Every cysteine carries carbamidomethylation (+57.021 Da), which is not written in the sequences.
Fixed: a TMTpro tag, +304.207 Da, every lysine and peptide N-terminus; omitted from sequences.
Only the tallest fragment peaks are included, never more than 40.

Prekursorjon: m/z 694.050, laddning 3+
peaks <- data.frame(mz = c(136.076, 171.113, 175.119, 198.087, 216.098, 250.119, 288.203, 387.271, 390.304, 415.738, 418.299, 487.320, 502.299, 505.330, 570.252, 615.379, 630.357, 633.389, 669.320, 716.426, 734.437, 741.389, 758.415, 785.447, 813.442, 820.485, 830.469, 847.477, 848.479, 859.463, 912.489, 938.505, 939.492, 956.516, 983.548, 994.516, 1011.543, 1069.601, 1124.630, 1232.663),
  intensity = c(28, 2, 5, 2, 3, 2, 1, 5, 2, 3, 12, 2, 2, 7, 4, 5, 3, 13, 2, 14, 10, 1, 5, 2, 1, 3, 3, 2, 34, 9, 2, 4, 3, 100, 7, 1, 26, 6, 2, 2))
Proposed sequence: ISQTNYIPTQQDVLR 99%
Mods: only the fixed ones
Calculated monoisotopic mass: 2079.1285 Da
Backbone bonds with an ion: 14 of 14
From protein: Guanine nucleotide-binding protein G(i) subunit alpha-3 (Gnai3, P08753)
Taxon: Rattus norvegicus
Precursor neutral mass: 2079.128 Da
Ions assigned:
mz,ion
956.52,y8
848.48,b5
136.08,immonium Y
1011.54,b6
716.43,b4-H2O
633.39,b3
418.30,b1
734.44,b4
859.46,y7
983.55,a6
505.33,b2
1069.60,y9
387.27,y3
758.42,y6
175.12,y1
615.38,b3-H2O
938.51,y8-H2O
570.25,PTQQD internal
630.36,y5
939.49,y8-NH3
216.10,SQ internal
820.49,a5
830.47,b5-H2O
487.32,b2-H2O
1232.66,y10
198.09,SQ-H2O internal
502.30,y4
390.30,a1
1124.63,b7
669.32,PTQQDV internal
741.39,y6-NH3
288.20,y2
994.52,b6-NH3

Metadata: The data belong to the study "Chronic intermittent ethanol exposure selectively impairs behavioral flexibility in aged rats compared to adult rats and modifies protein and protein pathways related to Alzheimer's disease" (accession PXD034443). Material from Rattus norvegicus was analysed. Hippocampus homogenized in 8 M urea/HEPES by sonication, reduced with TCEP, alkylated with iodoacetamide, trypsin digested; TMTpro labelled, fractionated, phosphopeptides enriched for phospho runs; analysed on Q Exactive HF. Conditions of this sample: material: hippocampus; time: young adult (8 weeks old at start); tmt mix: ethanol gavage and water gavage rats; fraction: 2. enzyme=trypsin. Acquisition instrument: Q Exactive HF.